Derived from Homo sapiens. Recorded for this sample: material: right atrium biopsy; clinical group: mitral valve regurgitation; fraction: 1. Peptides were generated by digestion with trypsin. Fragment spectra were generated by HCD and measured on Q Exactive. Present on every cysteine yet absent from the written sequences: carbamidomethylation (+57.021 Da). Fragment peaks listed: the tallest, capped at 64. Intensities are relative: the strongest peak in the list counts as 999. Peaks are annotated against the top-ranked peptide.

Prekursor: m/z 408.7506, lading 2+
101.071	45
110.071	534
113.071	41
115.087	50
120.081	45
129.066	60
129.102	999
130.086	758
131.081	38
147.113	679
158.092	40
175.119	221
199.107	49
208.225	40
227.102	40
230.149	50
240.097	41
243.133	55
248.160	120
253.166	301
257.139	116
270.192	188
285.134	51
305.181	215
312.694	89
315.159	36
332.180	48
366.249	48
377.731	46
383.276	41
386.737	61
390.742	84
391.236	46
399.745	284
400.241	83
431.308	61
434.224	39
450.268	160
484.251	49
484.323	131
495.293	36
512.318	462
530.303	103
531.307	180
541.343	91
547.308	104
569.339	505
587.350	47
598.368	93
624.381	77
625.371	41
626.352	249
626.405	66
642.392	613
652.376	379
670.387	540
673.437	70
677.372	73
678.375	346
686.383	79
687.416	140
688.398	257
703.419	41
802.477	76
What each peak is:
| m/z | ion |
|---|---|
| 129.102 | y1-H2O |
| 130.086 | y1-NH3 |
| 147.113 | y1 |
| 230.149 | y2-H2O |
| 243.133 | IE internal |
| 248.160 | y2 |
| 253.166 | b2-NH3 |
| 270.192 | b2 |
| 305.181 | y3 |
| 366.249 | b3-NH3 |
| 383.276 | b3 |
| 399.745 | precursor-H2O²⁺ |
| 400.241 | precursor-NH3²⁺ |
| 434.224 | y4 |
| 484.323 | a4 |
| 495.293 | b4-NH3 |
| 512.318 | b4 |
| 541.343 | a5 |
| 547.308 | y5 |
| 569.339 | b5 |
| 642.392 | a6 |
| 652.376 | b6-H2O |
| 670.387 | b6 |
| 686.383 | y6-NH3 |
Proposed peptide: IRIEGTK (0.99)
Modified residues: none; Formula: C35H65N11O11; Precursor error: +0.2 ppm; Intensity explained: 63%; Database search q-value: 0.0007; Species: Homo sapiens; Neutral mass: 815.487 Da; Order taken from the database: I1-R2